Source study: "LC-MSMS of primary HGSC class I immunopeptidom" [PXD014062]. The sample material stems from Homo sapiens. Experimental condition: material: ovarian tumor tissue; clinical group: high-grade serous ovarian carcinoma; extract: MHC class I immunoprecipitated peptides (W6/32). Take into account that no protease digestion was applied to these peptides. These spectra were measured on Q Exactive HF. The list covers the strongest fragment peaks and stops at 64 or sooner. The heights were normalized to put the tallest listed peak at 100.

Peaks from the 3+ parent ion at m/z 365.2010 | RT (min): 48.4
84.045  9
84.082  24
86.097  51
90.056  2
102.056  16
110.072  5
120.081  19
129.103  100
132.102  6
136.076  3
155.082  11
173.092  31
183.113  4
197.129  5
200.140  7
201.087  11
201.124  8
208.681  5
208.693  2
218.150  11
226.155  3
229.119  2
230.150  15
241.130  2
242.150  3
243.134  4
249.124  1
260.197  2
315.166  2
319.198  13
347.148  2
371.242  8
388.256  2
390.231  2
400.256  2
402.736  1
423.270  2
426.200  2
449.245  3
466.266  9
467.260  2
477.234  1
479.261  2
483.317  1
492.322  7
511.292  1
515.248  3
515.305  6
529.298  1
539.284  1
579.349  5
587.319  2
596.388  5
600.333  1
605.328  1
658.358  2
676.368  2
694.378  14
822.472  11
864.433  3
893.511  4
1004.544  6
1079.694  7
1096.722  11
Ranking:
* AEAKDLFTKA: secure
Chemical formula: C49H80N12O16
Monoisotopic mass: 1092.5815 Da
Cleavages seen: 8 of 9
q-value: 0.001
From protein: Disheveled-associated activator of morphogenesis 1 (DAAM1, Q9Y4D1)
Residues: 947-956
Observed mass: 1092.581 Da
Order not fixed by the main ion series: A1-E2
Fragment annotation: {"84.045": "immonium E-H2O", "84.082": "immonium K-NH3", "86.097": "immonium L/I", "90.056": "y1", "102.056": "immonium E", "120.081": "immonium F", "173.092": "a2", "200.140": "y2-H2O", "201.087": "b2", "201.124": "y2-NH3", "218.150": "y2", "229.119": "internal-DL", "230.150": "internal-TK", "249.124": "b5-H2O²⁺", "315.166": "internal-AKD", "319.198": "y3", "402.736": "y7-H2O²⁺", "449.245": "y4-NH3", "466.266": "y4", "477.234": "internal-DLFT", "515.248": "b5", "579.349": "y5", "676.368": "y6-H2O", "694.378": "y6", "822.472": "y7", "893.511": "y8", "1004.544": "b9"}